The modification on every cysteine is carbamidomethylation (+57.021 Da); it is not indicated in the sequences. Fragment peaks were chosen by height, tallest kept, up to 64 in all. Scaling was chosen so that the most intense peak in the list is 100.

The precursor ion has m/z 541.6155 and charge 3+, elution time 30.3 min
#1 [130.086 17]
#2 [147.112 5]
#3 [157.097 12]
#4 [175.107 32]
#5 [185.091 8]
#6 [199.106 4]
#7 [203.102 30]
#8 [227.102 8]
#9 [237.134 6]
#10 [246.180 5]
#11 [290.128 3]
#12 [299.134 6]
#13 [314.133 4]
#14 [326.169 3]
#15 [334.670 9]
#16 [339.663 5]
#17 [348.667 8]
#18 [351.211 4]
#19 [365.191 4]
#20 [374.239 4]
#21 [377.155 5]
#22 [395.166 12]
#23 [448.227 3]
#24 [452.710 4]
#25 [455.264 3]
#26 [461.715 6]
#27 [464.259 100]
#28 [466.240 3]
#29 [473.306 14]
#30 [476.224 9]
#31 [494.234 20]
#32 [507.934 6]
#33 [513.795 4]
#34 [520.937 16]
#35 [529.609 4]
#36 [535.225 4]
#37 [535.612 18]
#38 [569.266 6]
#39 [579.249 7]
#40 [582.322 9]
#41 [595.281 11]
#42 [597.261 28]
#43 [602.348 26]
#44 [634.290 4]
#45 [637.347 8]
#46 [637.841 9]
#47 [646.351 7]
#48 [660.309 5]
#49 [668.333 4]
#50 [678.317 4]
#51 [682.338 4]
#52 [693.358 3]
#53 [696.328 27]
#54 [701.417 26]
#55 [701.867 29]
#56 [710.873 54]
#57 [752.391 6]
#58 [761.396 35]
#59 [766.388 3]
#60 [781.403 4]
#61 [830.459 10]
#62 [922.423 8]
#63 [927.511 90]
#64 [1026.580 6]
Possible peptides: {"TTEQHVPEVEVQVK": "99%"}
Chemical formula: C70H115N19O25
Theoretical neutral mass: 1621.8312 Da
Share of listed intensity explained: 89%
Backbone bonds with an ion: 13 of 13
Observed mass: 1621.825 Da
Explained peaks:
464.26 → y8²⁺
927.51 → y8
710.87 → y12²⁺
761.40 → y13²⁺
175.11 → a2
203.10 → b2
701.87 → y12-H2O²⁺
597.26 → b5
696.33 → b6
701.42 → y6
602.35 → y5
494.23 → internal EQHV
535.61 → precursor-H2O³⁺
130.09 → y1-NH3
473.31 → y4
395.17 → internal EQH
830.46 → y7
582.32 → y10²⁺
637.84 → y11-NH3²⁺
227.10 → internal PE
185.09 → b2-H2O
922.42 → b8
348.67 → b6²⁺
637.35 → y11-H2O²⁺
579.25 → b5-H2O
646.35 → y11²⁺
507.93 → y13³⁺
299.13 → b5²⁺
461.72 → b8²⁺
1026.58 → y9
237.13 → internal HV
569.27 → a5
752.39 → y13-H2O²⁺
339.66 → b6-H2O²⁺
147.11 → y1
377.16 → internal EQH-H2O
246.18 → y2
668.33 → a6
365.19 → internal QHV
374.24 → y3
678.32 → b6-H2O
513.80 → y9²⁺
314.13 → b3-H2O
351.21 → y6²⁺
452.71 → b8-H2O²⁺
682.34 → internal PEVEVQ
199.11 → internal PE-CO
326.17 → internal VPE
290.13 → b5-H2O²⁺

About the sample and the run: Ion dissociation was performed by HCD. Material: synthetic peptides.